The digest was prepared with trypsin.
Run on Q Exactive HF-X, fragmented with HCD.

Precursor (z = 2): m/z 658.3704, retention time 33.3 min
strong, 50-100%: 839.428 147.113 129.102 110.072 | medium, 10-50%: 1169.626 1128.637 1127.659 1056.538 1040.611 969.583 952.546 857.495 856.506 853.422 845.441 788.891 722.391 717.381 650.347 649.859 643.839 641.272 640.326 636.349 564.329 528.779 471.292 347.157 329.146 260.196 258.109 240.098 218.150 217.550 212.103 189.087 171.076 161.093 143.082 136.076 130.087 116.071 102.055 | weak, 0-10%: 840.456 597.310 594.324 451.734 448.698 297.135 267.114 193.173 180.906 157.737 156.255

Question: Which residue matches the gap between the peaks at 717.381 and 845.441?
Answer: A residue mass of 128.059, that of glutamine (Q), matches the observed gap of 128.060.

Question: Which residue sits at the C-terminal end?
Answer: K, lysine.

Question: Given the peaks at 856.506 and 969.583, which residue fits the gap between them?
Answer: Delta = 113.077; match: leucine or isoleucine (L/I) (residue mass 113.084).

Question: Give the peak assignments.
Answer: 129.102 = y1-H2O+, 130.087 = y1-NH3+, 147.113 = y1+, 161.093 = a2+, 171.076 = b2-H2O+, 189.087 = b2+, 212.103 = internal-PN, 258.109 = b3-H2O+, 260.196 = y2+, 329.146 = b4-H2O+, 347.157 = b4+, 471.292 = y4+, 528.779 = b10++, 564.329 = y10++, 649.859 = parent-NH3++, 717.381 = b7+, 845.441 = b8+, 856.506 = y7+, 952.546 = y8-NH3+, 969.583 = y8+, 1040.611 = y9+, 1056.538 = b10+, 1127.659 = y10+, 1169.626 = b11+

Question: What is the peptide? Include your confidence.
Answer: STSAITRQPNIK
Probability: 99%

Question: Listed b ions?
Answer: b2, b4, b7, b8, b10 and b11.